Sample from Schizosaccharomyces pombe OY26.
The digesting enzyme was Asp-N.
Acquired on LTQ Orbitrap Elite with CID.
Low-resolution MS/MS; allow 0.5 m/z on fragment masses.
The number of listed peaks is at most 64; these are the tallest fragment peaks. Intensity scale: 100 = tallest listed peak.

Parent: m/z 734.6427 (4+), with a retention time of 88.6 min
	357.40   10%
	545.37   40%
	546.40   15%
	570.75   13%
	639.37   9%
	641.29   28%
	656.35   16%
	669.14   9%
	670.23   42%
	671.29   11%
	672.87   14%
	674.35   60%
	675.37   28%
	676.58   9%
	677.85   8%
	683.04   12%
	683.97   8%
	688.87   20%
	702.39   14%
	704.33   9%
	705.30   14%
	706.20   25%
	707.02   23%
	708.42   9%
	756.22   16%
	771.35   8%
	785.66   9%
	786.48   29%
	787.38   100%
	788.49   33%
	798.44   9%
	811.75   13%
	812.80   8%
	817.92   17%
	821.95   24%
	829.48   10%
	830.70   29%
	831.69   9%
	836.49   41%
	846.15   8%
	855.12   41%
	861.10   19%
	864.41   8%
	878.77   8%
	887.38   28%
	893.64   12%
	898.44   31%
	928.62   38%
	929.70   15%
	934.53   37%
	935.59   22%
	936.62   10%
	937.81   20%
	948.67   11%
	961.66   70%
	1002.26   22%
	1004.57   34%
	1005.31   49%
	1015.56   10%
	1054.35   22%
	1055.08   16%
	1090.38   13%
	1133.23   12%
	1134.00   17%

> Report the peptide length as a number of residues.
Number of residues: 27.

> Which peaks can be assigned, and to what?
y5 = 545.37 | y6 = 674.35 | y7 = 787.38 | y8 = 934.53 | y14++ = 786.48 | y15++ = 855.12 | y18++ = 1004.57 | y18+++ = 670.23 | y19++ = 1054.35 | y21++ = 1133.23 | y25+++ = 898.44 | b8 = 829.48 | b10 = 1015.56 | b13++ = 683.04 | b16++ = 830.70 | b18++ = 937.81 | y6-H2O = 656.35 | b9 or b18-H2O++ = 928.62 | y5 M+1 = 546.40 | y6 M+1 = 675.37 | y7 M+1 = 788.49 | y8 M+1 = 935.59

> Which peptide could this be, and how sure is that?
DKLENASAVSPDHPVVITKFIEGAREL
Match probability: 99%

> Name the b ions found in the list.
b8, b10, b13, b16 and b18.

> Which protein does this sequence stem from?
Carbamoyl phosphate synthase arginine-specific large chain, mitochondrial (arg4, O94313), residues 805 to 831.

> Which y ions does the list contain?
y5, y6, y7, y8, y14, y15, y18, y19, y21 and y25.